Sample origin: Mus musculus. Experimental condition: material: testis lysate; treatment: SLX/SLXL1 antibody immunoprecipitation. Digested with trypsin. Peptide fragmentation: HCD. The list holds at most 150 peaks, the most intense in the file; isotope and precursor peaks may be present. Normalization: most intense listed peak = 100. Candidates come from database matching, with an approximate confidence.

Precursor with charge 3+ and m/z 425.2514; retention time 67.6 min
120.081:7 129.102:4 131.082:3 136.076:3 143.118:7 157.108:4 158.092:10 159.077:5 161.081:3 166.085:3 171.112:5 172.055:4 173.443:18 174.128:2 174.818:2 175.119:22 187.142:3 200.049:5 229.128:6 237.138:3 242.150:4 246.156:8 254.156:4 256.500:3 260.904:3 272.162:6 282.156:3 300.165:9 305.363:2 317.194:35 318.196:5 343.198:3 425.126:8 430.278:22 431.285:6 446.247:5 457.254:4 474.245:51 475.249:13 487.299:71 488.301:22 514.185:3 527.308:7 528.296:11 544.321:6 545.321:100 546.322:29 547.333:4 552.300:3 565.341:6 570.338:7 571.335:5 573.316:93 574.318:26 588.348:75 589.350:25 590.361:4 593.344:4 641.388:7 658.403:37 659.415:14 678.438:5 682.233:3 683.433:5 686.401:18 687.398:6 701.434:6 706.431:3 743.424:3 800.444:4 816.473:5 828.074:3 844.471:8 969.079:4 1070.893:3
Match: RPYGVITGLAAR
Match confidence: very high, 99%
Modified residues: none | Elemental formula: C57H96N18O15 | Monoisotopic mass: 1272.7303 Da | Precursor mass error: +1.7 ppm | Explained intensity: 79% | Bond coverage: 8 of 11 | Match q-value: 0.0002 | Source protein: UAP56-interacting factor (Fyttd1, Q91Z49) | Position in protein: 96-107 | Precursor neutral mass: 1272.732 Da | Order not shown by the fragments: R1-G4
Peaks accounted for: 131.08: internal TG-CO | 136.08: imm(Y) | 143.12: internal GL-CO | 157.11: y1-H2O | 158.09: y1-NH3 | 159.08: internal TG | 171.11: internal GL | 175.12: y1 | 229.13: y2-NH3 | 237.14: b2-NH3 | 242.15: internal GLA | 246.16: y2 | 272.16: internal ITG | 300.17: y3-NH3 | 317.19: y3 | 318.20: y3 isotope | 343.20: internal TGLA | 430.28: y4 | 431.29: y4 isotope | 474.25: b4 | 475.25: b4 isotope | 487.30: y5 | 488.30: y5 isotope | 545.32: a5 | 546.32: a5 isotope | 570.34: y6-H2O | 573.32: b5 | 574.32: b5 isotope | 588.35: y6 | 589.35: y6 isotope | 658.40: a6 | 686.40: b6 | 701.43: y7 | 816.47: a8 | 844.47: b8